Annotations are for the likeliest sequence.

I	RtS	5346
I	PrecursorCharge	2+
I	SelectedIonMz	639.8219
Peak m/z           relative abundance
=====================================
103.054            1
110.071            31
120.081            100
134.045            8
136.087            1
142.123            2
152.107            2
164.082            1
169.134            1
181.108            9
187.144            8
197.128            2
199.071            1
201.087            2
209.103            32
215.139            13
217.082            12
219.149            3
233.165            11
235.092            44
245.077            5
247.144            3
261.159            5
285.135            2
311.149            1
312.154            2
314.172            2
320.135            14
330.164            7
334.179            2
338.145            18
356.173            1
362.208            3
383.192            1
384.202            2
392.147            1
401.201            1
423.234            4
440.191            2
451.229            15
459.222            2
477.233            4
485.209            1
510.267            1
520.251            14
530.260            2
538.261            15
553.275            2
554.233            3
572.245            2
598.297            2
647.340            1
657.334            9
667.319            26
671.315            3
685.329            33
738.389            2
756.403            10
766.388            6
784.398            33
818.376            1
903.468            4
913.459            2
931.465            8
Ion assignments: 134.045 [y1]; 235.092 [y2]; 209.103 [b2]; 338.145 [b3]; 451.229 [b4]; 538.261 [b5]; 685.329 [b6]; 784.398 [b7]; 931.465 [b8]; 217.082 [y2-H2O]; 330.164 [y3-H2O]; 477.233 [y4-H2O]; 320.135 [b3-H2O]; 520.251 [b5-H2O]; 667.319 [b6-H2O]; 766.388 [b7-H2O]; 913.459 [b8-H2O]; 181.108 [a2]; 423.234 [a4]; 510.267 [a5]; 657.334 [a6]; 756.403 [a7]; 903.468 [a8]; 187.144 [internal LT-CO]; 197.128 [internal LT-H2O]; 201.087 [internal AE]; 215.139 [internal LT]; 219.149 [internal FV-CO]; 233.165 [internal FL-CO]; 247.144 [internal FV]; 261.159 [internal FL]; 314.172 [internal AEL]; 334.179 [internal SFV]; 362.208 [internal FLT]; 401.201 [internal AELS]; 110.071 [immonium H]; 120.081 [immonium F]
Putative IDs:
1) HAELSFVFLTD | secure
Modifications: none
Molecular formula: C60H87N13O18
Theoretical neutral mass: 1277.6292 Da
Error: +0.0 ppm
Cleavages seen: 9 of 10
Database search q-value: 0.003
Protein's organism: Mus musculus
Cleavage: one end was not made by the enzyme
Order not fixed by the main ion series: H1-A2

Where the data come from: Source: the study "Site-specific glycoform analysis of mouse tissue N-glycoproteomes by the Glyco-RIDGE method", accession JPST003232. Sample: Mus musculus. The sample: material: stomach. The sample was digested using trypsin. The peptides were measured on LTQ Orbitrap Velos.